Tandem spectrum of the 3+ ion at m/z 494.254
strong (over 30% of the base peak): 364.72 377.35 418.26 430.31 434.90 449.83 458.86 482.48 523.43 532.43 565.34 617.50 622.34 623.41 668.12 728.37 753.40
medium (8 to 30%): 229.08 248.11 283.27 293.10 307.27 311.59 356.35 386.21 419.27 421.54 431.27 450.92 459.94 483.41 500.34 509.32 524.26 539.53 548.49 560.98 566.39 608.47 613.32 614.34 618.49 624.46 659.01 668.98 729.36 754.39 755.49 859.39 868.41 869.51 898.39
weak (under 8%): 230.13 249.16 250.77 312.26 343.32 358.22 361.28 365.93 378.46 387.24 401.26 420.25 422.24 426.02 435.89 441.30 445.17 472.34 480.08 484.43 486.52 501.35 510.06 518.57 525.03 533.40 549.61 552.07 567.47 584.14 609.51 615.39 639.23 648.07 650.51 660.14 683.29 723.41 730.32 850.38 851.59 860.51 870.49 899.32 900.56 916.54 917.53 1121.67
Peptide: VSQANIDMGFGITK
How sure: 0.99
Theoretical neutral mass: 1479.7392 Da
Bond coverage: 10 of 13
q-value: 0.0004
Measured neutral mass: 1479.740 Da
Residues the ladder does not order: V1-A4
Ions assigned:
- y2, 248.11
- y5^2+, 283.27
- b6^2+, 307.27
- y3-18, 343.32
- a4, 358.22
- y3, 361.28
- b7^2+, 364.72
- y7^2+, 377.35
- b4, 386.21
- y4-17, 401.26
- y4, 418.26
- y4 isotope, 419.27
- b8^2+, 430.31
- y8^2+, 434.90
- b9-18^2+, 449.83
- b9^2+, 458.86
- b5, 500.34
- b5 isotope, 501.35
- b10-18^2+, 523.43
- b10^2+, 532.43
- y10^2+, 548.49
- b11^2+, 560.98
- y5, 565.34
- y5 isotope, 566.39
- b12-18^2+, 608.47
- b6, 613.32
- b6 isotope, 614.34
- b12^2+, 617.50
- y6, 622.34
- y6 isotope, 623.41
- b13-18^2+, 659.01
- b13^2+, 668.12
- b7, 728.37
- b7 isotope, 729.36
- y7, 753.40
- y7 isotope, 754.39
- y8-18, 850.38
- b8, 859.39
- b8 isotope, 860.51
- y8, 868.41
- y8 isotope, 869.51
- b9-18, 898.39
- b9-18 isotope, 899.32
- b9, 916.54

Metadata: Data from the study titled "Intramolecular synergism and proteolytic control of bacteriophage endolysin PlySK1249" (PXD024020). The study covers Streptococcus agalactiae FSL S3-026 and Streptococcus dysgalactiae subsp. equisimilis SK1249. The study examines how the multidomain architecture of the Streptococcus dysgalactiae phage endolysin PlySK1249 (amidase, LysM binding and CHAP endopeptidase domains) contributes to lysis and how host cell wall proteases cleave it. LC-MS/MS was used for three purposes: peptidoglycan digests from the full enzyme and truncated constructs, gel bands of proteolysed endolysin, and size-exclusion fractions of a cell wall protein extract, to identify the proteases. The protease here was trypsin. Fragment masses are of low resolution, good to about 0.5 m/z.